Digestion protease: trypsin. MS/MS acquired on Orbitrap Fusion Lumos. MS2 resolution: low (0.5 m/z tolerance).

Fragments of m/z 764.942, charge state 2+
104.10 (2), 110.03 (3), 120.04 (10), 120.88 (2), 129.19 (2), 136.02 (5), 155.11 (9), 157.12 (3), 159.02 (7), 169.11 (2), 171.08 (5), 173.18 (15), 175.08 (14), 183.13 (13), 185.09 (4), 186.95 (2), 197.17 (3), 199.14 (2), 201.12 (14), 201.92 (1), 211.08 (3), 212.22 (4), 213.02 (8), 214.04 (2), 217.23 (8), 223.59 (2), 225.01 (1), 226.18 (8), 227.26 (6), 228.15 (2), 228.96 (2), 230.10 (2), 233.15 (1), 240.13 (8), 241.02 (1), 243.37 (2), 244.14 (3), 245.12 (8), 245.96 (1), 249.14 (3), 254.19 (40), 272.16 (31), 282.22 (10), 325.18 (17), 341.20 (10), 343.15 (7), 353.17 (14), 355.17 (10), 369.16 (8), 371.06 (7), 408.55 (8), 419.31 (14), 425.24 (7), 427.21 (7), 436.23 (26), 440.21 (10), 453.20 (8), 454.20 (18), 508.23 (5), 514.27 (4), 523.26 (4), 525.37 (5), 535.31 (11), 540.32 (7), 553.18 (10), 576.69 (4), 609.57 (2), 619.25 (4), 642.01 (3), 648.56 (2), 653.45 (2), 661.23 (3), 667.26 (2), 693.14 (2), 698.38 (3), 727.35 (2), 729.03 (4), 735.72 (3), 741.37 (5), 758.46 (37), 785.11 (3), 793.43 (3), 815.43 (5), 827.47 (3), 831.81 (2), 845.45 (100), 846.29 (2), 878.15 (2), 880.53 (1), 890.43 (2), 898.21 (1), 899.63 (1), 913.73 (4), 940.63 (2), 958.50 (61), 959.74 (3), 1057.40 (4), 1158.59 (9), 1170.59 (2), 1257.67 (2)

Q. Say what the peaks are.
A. y1 +R = 175.08; y3 +LM = 419.31; y5 +LE = 661.23; y6 +P = 758.46; y7 +S = 845.45; y8 +I = 958.50; y10 +TV = 1158.59; b2 +LG = 171.08; b3 +T = 272.16; y1-H2O = 157.12; y6-NH3 = 741.37; y7-H2O = 827.47; b3-H2O = 254.19; b4-H2O = 353.17; b5-H2O = 454.20; b6-H2O = 553.18; a3 = 244.14; a4 = 343.15; y7 iso1 = 846.29

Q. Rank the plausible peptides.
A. LGTVTVISPLELMR [99%]